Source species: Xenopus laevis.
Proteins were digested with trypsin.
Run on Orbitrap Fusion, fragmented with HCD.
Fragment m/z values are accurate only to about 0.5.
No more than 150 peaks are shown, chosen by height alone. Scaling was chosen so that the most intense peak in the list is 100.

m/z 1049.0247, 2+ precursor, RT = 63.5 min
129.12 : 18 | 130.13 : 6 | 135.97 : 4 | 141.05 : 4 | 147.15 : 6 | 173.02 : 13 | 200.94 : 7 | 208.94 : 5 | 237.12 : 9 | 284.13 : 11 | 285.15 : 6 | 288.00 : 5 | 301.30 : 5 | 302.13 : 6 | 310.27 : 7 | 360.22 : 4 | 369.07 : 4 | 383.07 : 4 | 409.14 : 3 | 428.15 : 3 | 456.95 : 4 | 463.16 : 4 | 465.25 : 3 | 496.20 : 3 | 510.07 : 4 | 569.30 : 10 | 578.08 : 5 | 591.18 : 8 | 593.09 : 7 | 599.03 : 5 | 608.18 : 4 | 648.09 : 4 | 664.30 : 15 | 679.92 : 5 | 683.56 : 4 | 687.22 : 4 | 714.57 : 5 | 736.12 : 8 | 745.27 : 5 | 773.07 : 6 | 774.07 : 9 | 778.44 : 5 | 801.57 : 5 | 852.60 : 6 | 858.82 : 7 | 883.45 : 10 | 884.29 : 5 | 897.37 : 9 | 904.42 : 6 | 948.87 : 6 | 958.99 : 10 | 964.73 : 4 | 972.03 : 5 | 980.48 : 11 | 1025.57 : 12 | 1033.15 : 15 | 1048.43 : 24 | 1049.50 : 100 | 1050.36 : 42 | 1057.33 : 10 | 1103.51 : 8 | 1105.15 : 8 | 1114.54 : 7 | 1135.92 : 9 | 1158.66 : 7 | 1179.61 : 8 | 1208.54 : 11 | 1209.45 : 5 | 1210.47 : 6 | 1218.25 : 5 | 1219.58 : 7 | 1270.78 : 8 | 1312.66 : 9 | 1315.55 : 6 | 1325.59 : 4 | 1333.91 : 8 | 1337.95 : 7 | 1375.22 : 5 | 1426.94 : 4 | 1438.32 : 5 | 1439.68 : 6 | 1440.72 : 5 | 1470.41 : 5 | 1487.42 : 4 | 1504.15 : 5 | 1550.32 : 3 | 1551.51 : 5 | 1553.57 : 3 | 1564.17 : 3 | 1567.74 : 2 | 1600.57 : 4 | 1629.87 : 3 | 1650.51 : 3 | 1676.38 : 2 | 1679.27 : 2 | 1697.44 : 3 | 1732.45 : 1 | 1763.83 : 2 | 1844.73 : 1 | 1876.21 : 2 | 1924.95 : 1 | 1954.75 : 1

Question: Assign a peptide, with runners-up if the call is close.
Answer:
#1 SLTVEEDDPEVFKQAVYK - 99%

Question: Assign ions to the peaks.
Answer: 135.97: Y immonium, 147.15: y1, 173.02: a2, 200.94: b2, 284.13: b3-H2O, 302.13: b3, 383.07: b4-H2O, 409.14: y3, 463.16: y4-NH3, 608.18: y5, 736.12: y6, 745.27: b13(2+), 774.07: b7, 883.45: y7, 884.29: y7 isotope, 948.87: y16(2+), 1208.54: y10, 1209.45: y10 isotope, 1438.32: y12, 1567.74: y13, 1600.57: b14-NH3

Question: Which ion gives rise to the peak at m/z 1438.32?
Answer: You are looking at y12 at m/z 1438.32, which corresponds to the last 12 residues (DDPEVFKQAVYK), charge 1+.

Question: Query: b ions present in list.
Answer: b2, b3, b7 and b13.

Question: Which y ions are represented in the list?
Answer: y1, y3, y5, y6, y7, y10, y12, y13 and y16.

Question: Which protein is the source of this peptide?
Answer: DnaJ homolog subfamily C member 8 (XELAEV_18015121mg, A0A974DHF0), residues 156 to 173 (not unique: other genes encoding it, 3).